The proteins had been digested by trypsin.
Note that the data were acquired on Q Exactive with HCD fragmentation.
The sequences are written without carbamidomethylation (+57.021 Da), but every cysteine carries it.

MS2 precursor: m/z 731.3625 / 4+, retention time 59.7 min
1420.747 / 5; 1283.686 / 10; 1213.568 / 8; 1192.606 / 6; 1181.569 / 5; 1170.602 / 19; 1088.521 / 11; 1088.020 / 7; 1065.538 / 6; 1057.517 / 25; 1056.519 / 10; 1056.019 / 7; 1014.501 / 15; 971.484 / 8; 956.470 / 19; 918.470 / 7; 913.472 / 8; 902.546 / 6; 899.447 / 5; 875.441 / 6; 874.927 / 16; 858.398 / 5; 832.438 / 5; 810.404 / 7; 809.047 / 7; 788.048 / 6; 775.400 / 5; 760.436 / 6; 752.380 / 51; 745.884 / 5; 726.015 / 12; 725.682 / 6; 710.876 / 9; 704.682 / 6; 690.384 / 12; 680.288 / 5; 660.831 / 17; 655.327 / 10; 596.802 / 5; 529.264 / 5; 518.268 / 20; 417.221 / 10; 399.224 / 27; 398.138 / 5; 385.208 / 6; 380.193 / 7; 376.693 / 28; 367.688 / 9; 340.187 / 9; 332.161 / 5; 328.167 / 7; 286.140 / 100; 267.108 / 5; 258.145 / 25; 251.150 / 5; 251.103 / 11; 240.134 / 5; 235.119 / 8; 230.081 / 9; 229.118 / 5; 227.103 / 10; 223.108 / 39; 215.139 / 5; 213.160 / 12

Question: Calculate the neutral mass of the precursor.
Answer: The calculation (m/z − 1.00728) × 4 returns 2921.421 Da.

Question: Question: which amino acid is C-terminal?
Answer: Residue: arginine (R).

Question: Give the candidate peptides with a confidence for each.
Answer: DGILVSYM(ox)SDYLEHLLTGFPHTANGR (very strong, 99%)

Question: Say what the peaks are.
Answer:
mz,ion
417.221,y4
518.268,y5 +T
655.327,y6 +H
328.167,y6^2
752.380,y7 +P
376.693,y7^2
899.447,y8 +F
956.470,y9 +G
1057.517,y10 +T
529.264,y10^2
1170.602,y11 +L
1283.686,y12 +L
1420.747,y13 +H
710.876,y13^2
775.400,y14^2 +E
913.472,y16^2 +YL
1014.501,y18^2 +SD
1088.020,y19^2 +M(ox)
725.682,y19^3
809.047,y21^3 +SY
286.140,b3 +DGI
399.224,b4 +L
367.688,y7-18^2
1056.019,y19-64^2
258.145,a3
213.160,internal-LV
215.139,internal-LT
223.108,internal-SY-28
235.119,internal-PH
251.103,internal-SY
251.150,internal-HL
267.108,internal-EH
380.193,internal-LEH
398.138,internal-SYM(ox)
726.015,y19^3 iso1
1056.519,y19-64^2 iso1
1088.521,y19^2 iso1

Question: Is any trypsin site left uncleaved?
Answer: No, none.

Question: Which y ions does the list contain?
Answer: y4, y5, y6, y7, y8, y9, y10, y11, y12, y13, y14, y16, y18, y19 and y21.

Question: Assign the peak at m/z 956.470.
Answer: The identity of the m/z 956.470 peak is y9: the last 9 residues (GFPHTANGR), charge 1+.